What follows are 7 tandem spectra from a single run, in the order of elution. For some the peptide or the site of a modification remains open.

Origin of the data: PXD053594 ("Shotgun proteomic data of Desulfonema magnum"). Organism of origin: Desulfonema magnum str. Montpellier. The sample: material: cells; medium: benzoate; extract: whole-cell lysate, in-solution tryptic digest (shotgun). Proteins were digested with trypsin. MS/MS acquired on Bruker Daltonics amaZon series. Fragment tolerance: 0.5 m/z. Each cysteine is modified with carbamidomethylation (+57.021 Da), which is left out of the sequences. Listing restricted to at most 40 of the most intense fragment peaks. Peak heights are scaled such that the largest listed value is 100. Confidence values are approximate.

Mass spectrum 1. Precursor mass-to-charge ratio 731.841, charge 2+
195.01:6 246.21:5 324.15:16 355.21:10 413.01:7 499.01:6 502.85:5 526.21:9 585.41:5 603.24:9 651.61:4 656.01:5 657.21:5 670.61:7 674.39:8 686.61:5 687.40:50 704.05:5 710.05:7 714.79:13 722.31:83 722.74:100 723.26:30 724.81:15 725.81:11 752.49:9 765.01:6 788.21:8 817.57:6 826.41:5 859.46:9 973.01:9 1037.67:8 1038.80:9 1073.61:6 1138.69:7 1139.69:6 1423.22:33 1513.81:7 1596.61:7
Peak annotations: y2 246.21 | y5 603.24 | y6 674.39 | y9 1037.67 | y10 1138.69 | b2 324.15 | b6 788.21 | b7 859.46 | y5-H2O 585.41 | y6-NH3 657.21 | a4 526.21 | parent-H2O²⁺ 722.74 | y10 13C 1139.69
Best hit: WHTESFAWGNAR selected as M+1 - 60%

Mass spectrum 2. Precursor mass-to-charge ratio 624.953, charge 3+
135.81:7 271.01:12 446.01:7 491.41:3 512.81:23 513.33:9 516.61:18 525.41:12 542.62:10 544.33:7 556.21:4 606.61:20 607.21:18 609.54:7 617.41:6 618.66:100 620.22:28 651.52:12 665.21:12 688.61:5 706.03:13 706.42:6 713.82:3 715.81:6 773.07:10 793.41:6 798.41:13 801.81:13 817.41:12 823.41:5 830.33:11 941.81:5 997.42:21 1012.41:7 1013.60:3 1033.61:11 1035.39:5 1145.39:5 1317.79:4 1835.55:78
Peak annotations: y2 271.01 | y4 544.33 | y6 773.07 | y7 830.33 | y9²⁺ 516.61 | y10 1145.39 | b12²⁺ 665.21 | b14²⁺ 801.81 | b7-H2O 823.41 | b4 or b9-H2O²⁺ 513.33 | parent-H2O³⁺ 618.66
Best hit: HFLN(deam)NTLTTGDNLCDH - 45%; else HFLNNTLTTGDNLCDH selected as M+1 - 10%
The 1 Da shift has two readings: isotope or deamidation.

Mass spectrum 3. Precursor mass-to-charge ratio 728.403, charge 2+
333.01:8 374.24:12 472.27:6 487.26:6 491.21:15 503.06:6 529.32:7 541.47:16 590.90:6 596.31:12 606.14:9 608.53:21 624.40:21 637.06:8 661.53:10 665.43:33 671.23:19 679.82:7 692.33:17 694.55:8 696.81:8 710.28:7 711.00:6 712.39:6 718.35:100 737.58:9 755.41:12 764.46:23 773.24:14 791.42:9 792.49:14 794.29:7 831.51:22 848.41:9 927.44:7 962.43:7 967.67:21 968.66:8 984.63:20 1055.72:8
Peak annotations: y5 491.21 | y7 661.53 | y8 718.35 | y9 831.51 | y11²⁺ 541.47 | b3 374.24 | b4 487.26 | b5 624.40 | b6 737.58 | a5 596.31 | y12²⁺ or b5-H2O 606.14
Best hit: LMELHLGGLGTSVK selected as M+1 - 99%
Theoretical neutral mass: 1453.7963 Da
Protein: Tungsten-containing aldehyde:ferredoxin oxidoreductase (bamB, A0A975BT57)

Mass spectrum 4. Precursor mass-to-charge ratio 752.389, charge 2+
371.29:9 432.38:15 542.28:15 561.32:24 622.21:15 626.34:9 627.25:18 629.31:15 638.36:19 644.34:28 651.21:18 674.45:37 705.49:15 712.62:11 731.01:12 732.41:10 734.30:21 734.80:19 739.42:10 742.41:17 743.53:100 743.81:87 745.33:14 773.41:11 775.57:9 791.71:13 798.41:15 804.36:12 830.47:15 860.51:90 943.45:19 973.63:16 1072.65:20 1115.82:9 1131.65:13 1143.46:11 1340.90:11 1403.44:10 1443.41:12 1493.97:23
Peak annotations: y4 432.38 | y5 561.32 | y6 674.45 | y7 745.33 | y8 860.51 | y9 973.63 | y12²⁺ 638.36 | b6 644.34 | b8 830.47 | b9 943.45 | b10 1072.65 | b11 1143.46 | b6-H2O 626.34 | b6-NH3 627.25 | b7-NH3 742.41 | parent-H2O²⁺ 743.53
Best hit: LDTSNIDAIEATLK - 99%
Theoretical neutral mass: 1502.7828 Da
Protein: Pterin-binding domain-containing protein (dnm_013350, A0A975BHW6)

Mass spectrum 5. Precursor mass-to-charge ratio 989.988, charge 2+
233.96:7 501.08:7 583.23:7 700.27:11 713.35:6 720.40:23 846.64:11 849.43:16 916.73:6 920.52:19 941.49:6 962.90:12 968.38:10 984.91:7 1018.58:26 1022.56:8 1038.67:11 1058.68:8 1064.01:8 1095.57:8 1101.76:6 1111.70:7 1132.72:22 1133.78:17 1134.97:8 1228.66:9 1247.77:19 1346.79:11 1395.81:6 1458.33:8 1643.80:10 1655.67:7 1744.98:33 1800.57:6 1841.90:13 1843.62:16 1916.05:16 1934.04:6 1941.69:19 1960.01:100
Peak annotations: y5 583.23 | y6 720.40 | y7 849.43 | y8 920.52 | y10 1132.72 | y11 1247.77 | y12 1346.79 | b8 846.64 | b10 1058.68 | b13 1395.81 | b16 1744.98 | b17²⁺ 916.73 | b7-H2O 713.35 | b9-H2O 941.49 | b11-H2O 1111.70 | a11 1101.76 | y10 13C 1133.78
Best hit: TTMGQLVDLVAEHFSDSK selected as M+1 - 99%
Theoretical neutral mass: 1976.9513 Da
Protein: AMP binding domains-containing protein (dnm_037090, A0A975GNE0)

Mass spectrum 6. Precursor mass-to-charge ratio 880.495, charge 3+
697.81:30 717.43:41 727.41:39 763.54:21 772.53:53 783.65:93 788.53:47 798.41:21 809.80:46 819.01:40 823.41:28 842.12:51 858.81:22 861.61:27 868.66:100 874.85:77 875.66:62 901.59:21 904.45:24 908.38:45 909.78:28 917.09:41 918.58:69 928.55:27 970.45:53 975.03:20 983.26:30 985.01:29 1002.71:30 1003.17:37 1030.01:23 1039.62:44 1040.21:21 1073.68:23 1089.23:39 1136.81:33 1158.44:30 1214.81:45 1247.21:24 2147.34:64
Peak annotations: y7 788.53 | y8 901.59 | y9 1002.71 | y10 1073.68 | y13²⁺ 697.81 | y18²⁺ 918.58 | y19²⁺ 983.26 | y20²⁺ 1039.62 | y21²⁺ 1089.23 | y22³⁺ 772.53 | y23³⁺ 809.80 | y24³⁺ 842.12 | b14²⁺ 727.41 | b19²⁺ 975.03 | b24²⁺ 1247.21 | y18-H2O²⁺ 909.78
Best hit: N(deam)PLHVLESAILGAHIATIPFNVLAK - 85%
Theoretical neutral mass: 2638.4847 Da
Protein: Probable transaldolase (tal, A0A975BLU4)

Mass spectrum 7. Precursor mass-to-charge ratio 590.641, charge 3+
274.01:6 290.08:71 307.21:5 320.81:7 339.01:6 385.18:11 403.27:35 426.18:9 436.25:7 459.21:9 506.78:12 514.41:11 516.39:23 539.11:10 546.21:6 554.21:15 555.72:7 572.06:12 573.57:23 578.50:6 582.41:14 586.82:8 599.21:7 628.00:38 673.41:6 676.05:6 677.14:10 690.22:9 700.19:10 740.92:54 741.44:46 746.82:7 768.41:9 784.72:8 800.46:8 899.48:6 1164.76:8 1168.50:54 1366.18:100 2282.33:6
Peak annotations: none
Best hit: unidentified